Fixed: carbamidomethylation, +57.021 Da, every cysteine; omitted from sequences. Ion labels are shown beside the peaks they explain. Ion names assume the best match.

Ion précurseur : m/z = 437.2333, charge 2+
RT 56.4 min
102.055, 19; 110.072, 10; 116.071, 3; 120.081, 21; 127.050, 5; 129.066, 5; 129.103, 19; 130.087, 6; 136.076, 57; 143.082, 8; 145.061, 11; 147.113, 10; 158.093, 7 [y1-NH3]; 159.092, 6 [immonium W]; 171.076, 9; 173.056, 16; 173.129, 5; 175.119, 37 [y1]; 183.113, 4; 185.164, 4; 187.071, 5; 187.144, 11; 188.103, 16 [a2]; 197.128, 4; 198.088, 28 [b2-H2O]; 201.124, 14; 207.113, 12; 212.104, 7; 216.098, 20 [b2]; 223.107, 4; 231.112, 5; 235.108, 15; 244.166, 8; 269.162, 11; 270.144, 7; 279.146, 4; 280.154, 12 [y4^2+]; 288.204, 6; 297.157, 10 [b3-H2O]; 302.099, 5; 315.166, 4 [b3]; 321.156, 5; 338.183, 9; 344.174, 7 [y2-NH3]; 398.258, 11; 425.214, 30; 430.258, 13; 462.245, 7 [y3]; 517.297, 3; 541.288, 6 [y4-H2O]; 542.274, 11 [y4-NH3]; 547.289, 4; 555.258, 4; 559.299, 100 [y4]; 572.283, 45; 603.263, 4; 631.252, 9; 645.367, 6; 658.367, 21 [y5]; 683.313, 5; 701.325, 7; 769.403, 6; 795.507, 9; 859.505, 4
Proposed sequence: NTVPTWR (0.95)
Molecular formula: C39H60N12O11
Theoretical neutral mass: 872.4505 Da
Error: +1.8 ppm
Matched intensity: 37%
Cleavages seen: 4 of 6
From protein: VWFD domain-containing protein (DPMN_105036, A0A9D4H8U5)
Position in protein: 862-868
Precursor neutral mass: 872.452 Da

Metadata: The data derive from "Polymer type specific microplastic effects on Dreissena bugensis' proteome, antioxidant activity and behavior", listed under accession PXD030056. The biological source of the sample is Dreissena rostriformis bugensis. Sample details: material: digestive gland. Proteolysis: trypsin. Recorded on Q Exactive HF-X.